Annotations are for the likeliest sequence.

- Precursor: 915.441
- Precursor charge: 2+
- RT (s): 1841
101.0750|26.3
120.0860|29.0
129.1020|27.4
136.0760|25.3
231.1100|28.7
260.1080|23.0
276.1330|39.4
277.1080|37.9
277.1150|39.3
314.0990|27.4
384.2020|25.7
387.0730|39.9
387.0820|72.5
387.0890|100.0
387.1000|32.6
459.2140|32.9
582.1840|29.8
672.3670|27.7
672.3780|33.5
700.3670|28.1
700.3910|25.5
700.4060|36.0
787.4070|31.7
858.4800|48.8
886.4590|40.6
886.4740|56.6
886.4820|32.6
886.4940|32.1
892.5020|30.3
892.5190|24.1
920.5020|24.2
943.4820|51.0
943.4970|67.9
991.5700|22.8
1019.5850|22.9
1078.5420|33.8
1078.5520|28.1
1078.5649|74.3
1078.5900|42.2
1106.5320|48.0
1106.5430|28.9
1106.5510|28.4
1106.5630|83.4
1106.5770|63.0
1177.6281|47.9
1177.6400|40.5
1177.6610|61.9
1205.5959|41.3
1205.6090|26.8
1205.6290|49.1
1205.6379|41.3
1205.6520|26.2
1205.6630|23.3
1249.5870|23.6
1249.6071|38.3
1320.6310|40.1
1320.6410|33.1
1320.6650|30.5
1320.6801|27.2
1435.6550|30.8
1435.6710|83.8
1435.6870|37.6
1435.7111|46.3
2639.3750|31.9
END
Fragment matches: imm Y at 136.0760, y2-18 at 276.1330, y2-17 at 277.1150, a6 at 672.3780, b6 at 700.3670, b7 at 787.4070, a8 at 858.4800, b8 at 886.4820, b9 at 943.4970, a10 at 1078.5649, b10 at 1106.5630, a11 at 1177.6400, b11 at 1205.6290, b12 at 1320.6650, b13 at 1435.6870
Peptide call: GEPRFISVGYVDDTQF
Estimated probability: 0.99
Formula: C83H120N20O27; Calculated mass: 1828.8632 Da; Intensity explained: 27%; Bond coverage: 8 of 15; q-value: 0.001; Measured neutral mass: 1828.867 Da

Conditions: The biological source of the sample is Homo sapiens. Enzyme: none (no digestion step). Which instrument? TripleTOF 5600.